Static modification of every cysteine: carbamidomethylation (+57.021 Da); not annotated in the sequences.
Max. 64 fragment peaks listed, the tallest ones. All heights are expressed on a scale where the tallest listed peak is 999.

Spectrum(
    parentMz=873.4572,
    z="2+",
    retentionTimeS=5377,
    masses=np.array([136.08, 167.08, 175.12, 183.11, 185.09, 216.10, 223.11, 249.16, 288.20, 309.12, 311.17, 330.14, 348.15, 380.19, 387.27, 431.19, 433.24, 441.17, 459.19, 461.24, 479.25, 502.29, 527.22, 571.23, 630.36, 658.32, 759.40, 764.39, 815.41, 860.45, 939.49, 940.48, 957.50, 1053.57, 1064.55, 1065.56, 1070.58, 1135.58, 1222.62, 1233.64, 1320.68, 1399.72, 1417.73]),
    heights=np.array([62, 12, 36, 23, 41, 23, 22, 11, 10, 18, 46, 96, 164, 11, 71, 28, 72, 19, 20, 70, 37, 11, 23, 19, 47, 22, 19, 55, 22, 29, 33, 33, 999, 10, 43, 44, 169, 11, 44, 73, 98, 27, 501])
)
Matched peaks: 175.12 y1 | 288.20 y2 | 387.27 y3 | 502.29 y4 | 630.36 y5 | 759.40 y6 | 860.45 y7 | 957.50 y8 | 479.25 y8^2+ | 1070.58 y9 | 1233.64 y10 | 1320.68 y11 | 1417.73 y12 | 939.49 y8-H2O | 940.48 y8-NH3 | 1053.57 y9-NH3 | 1399.72 y12-H2O | 764.39 y13-H2O^2+ | 183.11 b2-H2O | 311.17 b3-H2O | 658.32 b6-H2O | 167.08 int PS-H2O | 185.09 int PS | 216.10 int SQ | 330.14 int PSY-H2O | 348.15 int PSY | 461.24 int PSYI | 136.08 immonium Y
Candidate sequences: {"ISQPSYIPTEQDVLR": "almost certain"}
Modifications: none
Chemical formula: C77H124N20O26
Calculated monoisotopic mass: 1744.8996 Da
Error: +0.2 ppm
Explained intensity: 87%
Backbone bonds with an ion: 12 of 14
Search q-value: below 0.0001
Source protein: Guanine nucleotide-binding protein G(i) subunit alpha (MEDL_25129, A0A8S3RSG3)
Position in protein: 162-176
Neutral mass: 1744.900 Da
Residues whose order the peaks leave open: I1-Q3

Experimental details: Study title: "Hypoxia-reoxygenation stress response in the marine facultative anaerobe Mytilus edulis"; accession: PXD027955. This sample is of Mytilus edulis origin. Sample conditions: material: digestive gland mitochondria; extract: phosphoprotein enrichment; treatment: hypoxia-reoxygenation (10 min anoxia, 15 min reoxygenation). Peptides were generated by digestion with trypsin. The mass spectrometer was Q Exactive.